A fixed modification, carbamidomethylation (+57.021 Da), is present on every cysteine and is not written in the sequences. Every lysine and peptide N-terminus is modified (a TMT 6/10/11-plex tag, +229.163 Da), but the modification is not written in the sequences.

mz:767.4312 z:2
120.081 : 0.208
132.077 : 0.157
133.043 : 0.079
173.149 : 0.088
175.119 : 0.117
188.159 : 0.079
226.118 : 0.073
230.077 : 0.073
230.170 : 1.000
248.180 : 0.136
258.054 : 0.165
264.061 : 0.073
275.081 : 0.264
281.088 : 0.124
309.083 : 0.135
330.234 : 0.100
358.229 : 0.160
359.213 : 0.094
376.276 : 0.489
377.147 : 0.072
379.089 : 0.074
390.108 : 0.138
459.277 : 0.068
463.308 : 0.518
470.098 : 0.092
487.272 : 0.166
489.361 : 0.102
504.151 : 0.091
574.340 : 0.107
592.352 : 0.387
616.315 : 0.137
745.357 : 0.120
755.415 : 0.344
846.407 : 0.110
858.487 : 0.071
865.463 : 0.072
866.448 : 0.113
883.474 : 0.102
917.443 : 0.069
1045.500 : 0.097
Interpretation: QEEETAQLK [99%]
Modified residues: only the fixed ones; Precursor error: +1.7 ppm; Backbone bonds with an ion: 8 of 8; Source protein: RAB GTPase activating protein 1-like (Rabgap1l, A0A8I6AXS5); Location: 877-885; Protein's organism: Rattus norvegicus; Neutral mass: 1532.848 Da; Order not fixed by the main ion series: none
Labelled peaks: 230.170 cleaved tag, 330.234 a1, 358.229 b1, 376.276 y1, 459.277 a2, 487.272 b2, 489.361 y2, 616.315 b3, 745.357 b4, 846.407 b5, 917.443 b6, 1045.500 b7

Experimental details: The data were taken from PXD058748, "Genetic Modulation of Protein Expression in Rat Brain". The sample originates from Rattus norvegicus. Experimental condition: material: whole brain. Digestion: trypsin. Data were collected with HCD fragmentation on Orbitrap Fusion.